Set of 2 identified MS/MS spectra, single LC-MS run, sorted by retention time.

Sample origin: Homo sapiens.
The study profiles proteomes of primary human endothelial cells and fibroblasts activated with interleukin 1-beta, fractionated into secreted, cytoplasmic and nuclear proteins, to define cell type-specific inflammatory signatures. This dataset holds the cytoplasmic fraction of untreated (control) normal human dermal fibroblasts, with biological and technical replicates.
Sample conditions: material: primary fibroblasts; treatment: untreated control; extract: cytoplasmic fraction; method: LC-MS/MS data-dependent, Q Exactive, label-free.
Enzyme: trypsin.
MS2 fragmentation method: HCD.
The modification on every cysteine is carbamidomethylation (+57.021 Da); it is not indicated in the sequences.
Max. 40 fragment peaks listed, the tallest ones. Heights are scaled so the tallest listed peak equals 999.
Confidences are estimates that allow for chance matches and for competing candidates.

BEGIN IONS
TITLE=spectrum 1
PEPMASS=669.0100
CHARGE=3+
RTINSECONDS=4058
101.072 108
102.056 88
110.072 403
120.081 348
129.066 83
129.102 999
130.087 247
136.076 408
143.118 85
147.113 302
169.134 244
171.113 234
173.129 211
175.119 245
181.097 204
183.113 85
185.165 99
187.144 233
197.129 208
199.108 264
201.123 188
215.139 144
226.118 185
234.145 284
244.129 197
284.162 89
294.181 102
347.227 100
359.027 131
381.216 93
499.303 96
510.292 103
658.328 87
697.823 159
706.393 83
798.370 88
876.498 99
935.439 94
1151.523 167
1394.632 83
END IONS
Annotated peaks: y1 +K (147.113) | y2 +S (234.145) | y3 +L (347.227) | y4 +Y (510.292) | y8 (935.439) | y10 +TD (1151.523) | y12 +N[+0.9840]K (1394.632) | y12 2+ (697.823) | b2 +VP (197.129) | y1-H2O (129.102) | y1-NH3 (130.087) | a2 (169.134) | imm(H) (110.072) | imm(Y) (136.076)
Candidate peptides:
* VPTISIN[+0.9840]KTDGCHAYLSK (90%)
Formula: C87H141N23O29S; Organism: Homo sapiens

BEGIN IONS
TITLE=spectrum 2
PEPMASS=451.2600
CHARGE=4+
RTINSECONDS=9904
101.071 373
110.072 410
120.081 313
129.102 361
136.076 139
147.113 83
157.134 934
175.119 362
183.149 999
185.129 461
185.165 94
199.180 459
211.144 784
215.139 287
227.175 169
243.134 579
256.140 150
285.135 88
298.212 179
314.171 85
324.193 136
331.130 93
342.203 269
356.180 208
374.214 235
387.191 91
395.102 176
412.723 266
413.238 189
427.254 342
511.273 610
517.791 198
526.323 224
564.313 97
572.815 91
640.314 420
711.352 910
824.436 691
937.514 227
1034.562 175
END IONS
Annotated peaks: y1 +R (175.119) | y3 +QA (374.214) | y4 +H (511.273) | y4 2+ (256.140) | y5 +E (640.314) | y6 +A (711.352) | y6 2+ (356.180) | y7 +I (824.436) | y7 2+ (412.723) | y8 +L (937.514) | y9 2+ +P (517.791) | b2 +AL (185.129) | b3 +I (298.212) | b4 +E (427.254) | b5 +V (526.323) | a2 (157.134) | int PL-CO (183.149) | int LI-CO (199.180) | int PL (211.144) | int IE-CO (215.139) | int LI (227.175) | int IE (243.134) | int IAE (314.171) | int IEV-H2O (324.193) | int IEV (342.203) | imm(Q) (101.071) | imm(H) (110.072)
Candidate peptides:
* ALIEVLQ[+0.9840]PLIAEHQAR (95%)
* ALIEVLQPLIAEHQAR isolated at M+1 (5%)
Either deamidation, or the instrument picked a heavier isotope.
Formula: C81H136N22O24; Organism: Homo sapiens